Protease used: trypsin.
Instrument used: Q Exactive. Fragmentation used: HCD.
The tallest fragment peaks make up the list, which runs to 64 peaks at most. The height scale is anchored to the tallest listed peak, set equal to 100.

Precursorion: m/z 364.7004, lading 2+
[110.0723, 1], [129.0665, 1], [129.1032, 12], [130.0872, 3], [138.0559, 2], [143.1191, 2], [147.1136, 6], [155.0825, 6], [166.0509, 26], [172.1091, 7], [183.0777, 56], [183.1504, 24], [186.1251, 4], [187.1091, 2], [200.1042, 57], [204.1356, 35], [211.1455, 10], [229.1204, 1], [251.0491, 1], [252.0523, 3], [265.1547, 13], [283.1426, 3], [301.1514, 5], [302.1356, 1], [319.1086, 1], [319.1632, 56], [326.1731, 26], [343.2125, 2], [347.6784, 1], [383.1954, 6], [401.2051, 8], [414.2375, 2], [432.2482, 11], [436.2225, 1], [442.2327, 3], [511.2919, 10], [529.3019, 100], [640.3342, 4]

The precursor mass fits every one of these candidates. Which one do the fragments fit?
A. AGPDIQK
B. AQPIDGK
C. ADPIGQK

B

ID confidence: 99%
Peak assignments: y5 (529.3019) | b2 (200.1042) | b2-NH3 (183.0777) | y3 (319.1632) | y2 (204.1356) | internal PID (326.1731) | internal PI-CO (183.1504) | y5(2+) (265.1547) | y1-H2O (129.1032) | y4 (432.2482) | y5-H2O (511.2919) | internal PI (211.1455) | a2 (172.1091) | internal PIDG (383.1954) | y1 (147.1136) | y3-H2O (301.1514) | y2-H2O (186.1251) | y6-NH3 (640.3342) | y1-NH3 (130.0872) | y4-H2O (414.2375) | y2-NH3 (187.1091) | y3-NH3 (302.1356) | internal ID (229.1204)